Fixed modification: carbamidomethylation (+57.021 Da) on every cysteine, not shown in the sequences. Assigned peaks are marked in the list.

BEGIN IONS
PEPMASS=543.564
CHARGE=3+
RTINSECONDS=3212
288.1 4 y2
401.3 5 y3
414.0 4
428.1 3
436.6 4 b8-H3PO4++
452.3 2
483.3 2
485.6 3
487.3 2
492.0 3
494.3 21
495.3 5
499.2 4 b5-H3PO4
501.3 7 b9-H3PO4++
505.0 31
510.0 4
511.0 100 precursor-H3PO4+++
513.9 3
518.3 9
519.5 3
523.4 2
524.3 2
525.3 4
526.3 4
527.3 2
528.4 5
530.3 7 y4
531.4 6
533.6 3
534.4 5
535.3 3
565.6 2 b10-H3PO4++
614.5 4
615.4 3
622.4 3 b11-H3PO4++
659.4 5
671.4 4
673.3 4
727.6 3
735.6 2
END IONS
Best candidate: S[Phospho]SGREEDEEELLR (65%); or SS[Phospho]GREEDEEELLR (35%)
The site of the modification is ambiguous.
Source protein: Actin-binding LIM protein 1 (Ablim1, Q8K4G5); Location: 670-682; Measured neutral mass: 1627.670 Da

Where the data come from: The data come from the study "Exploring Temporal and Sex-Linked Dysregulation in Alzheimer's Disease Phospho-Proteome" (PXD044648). Taxon: Mus musculus. Hippocampus lysed in 2% SDS with protease/phosphatase inhibitors, FASP digestion with LysC/trypsin, C18 desalting, TiO2 phosphopeptide enrichment; 300 ng injected, randomized; NanoAcquity UPLC with Orbitrap Elite LC-MS/MS. Conditions of this sample: material: hippocampus; time: 9 months of age; extract: TiO2-enriched phosphopeptides. Enzyme: trypsin. Fragmentation: CID; instrument: LTQ Orbitrap Elite. Expect fragment mass errors of up to 0.5 m/z.